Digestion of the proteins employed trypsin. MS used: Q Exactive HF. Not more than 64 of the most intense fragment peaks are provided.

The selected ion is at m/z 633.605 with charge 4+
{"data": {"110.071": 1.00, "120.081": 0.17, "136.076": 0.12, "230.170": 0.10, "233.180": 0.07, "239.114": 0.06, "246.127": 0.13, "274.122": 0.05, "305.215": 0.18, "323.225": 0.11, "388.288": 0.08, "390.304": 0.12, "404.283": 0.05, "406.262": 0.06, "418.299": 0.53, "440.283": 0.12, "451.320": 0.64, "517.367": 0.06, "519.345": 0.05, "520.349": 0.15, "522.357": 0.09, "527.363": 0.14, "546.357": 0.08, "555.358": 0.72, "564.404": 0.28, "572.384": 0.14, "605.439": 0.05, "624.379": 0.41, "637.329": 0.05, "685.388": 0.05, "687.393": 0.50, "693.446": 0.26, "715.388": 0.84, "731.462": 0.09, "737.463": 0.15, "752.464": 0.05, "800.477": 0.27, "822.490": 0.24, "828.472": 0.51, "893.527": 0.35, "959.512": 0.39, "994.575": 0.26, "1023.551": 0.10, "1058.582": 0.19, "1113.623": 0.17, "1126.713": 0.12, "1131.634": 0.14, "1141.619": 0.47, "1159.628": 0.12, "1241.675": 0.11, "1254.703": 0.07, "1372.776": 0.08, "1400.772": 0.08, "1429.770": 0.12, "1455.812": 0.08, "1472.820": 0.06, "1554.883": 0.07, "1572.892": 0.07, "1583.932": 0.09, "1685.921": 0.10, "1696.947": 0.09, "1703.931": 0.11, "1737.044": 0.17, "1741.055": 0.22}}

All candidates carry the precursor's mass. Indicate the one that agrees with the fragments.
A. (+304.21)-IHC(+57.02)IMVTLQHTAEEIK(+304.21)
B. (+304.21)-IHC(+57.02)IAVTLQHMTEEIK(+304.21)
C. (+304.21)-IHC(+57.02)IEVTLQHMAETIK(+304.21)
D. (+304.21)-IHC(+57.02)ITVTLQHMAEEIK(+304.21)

A, (+304.21)-IHC(+57.02)IMVTLQHTAEEIK(+304.21). Matches among the b and y ions: 18 for A, 9 for B, 7 for C and 10 for D.

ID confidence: very strong, 99%
Fragment annotation: 110.071 -> H immonium, 239.114 -> internal HT, 246.127 -> internal C(+57.02)I-CO, 274.122 -> internal C(+57.02)I, 305.215 -> tag ion, 390.304 -> a1, 418.299 -> b1, 451.320 -> y1, 527.363 -> a2, 555.358 -> b2, 564.404 -> y2, 687.393 -> a3, 693.446 -> y3, 715.388 -> b3, 800.477 -> a4, 822.490 -> y4, 828.472 -> b4, 893.527 -> y5, 959.512 -> b5, 994.575 -> y6, 1058.582 -> b6, 1113.623 -> y7-H2O, 1131.634 -> y7, 1141.619 -> b7-H2O, 1159.628 -> b7, 1241.675 -> y8-H2O, 1254.703 -> b8-H2O, 1372.776 -> y9, 1400.772 -> b9, 1455.812 -> y10-H2O, 1554.883 -> y11-H2O, 1572.892 -> y11, 1685.921 -> y12-H2O, 1703.931 -> y12